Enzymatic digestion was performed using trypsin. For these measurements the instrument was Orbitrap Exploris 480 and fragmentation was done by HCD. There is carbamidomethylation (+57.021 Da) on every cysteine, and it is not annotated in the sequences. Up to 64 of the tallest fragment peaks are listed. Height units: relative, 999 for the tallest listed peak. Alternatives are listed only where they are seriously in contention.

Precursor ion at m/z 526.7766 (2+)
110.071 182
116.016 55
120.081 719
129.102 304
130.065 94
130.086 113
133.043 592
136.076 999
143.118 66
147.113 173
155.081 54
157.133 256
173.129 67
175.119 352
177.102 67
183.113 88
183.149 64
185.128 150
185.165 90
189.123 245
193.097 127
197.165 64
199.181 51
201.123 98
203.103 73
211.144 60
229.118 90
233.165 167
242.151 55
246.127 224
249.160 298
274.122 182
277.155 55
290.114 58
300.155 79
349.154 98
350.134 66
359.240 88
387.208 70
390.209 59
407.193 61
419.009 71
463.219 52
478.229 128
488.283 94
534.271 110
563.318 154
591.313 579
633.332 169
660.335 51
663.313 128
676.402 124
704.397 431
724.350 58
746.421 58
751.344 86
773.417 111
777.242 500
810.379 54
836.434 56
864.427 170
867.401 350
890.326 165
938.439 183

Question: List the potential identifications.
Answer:
#1 KYDAIICLG (confidence 0.98)

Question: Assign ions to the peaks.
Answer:
133.04	C(cam) immonium
136.08	Y immonium
189.12	y(2)
300.16	int. DAI
349.15	y(3)
350.13	int. YDA
387.21	int. IIC
407.19	b(3)
463.22	int. YDAI
478.23	b(4)
563.32	a(5)
591.31	b(5)
676.40	a(6)
704.40	b(6)
836.43	a(7)
864.43	b(7)

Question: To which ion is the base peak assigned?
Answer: Ion Y immonium is the peak at m/z 136.076: the immonium ion of tyrosine.

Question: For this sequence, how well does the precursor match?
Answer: The theoretical m/z is 526.7759, which gives an error of +1.4 ppm.

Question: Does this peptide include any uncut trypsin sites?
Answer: The count is 1, after K1.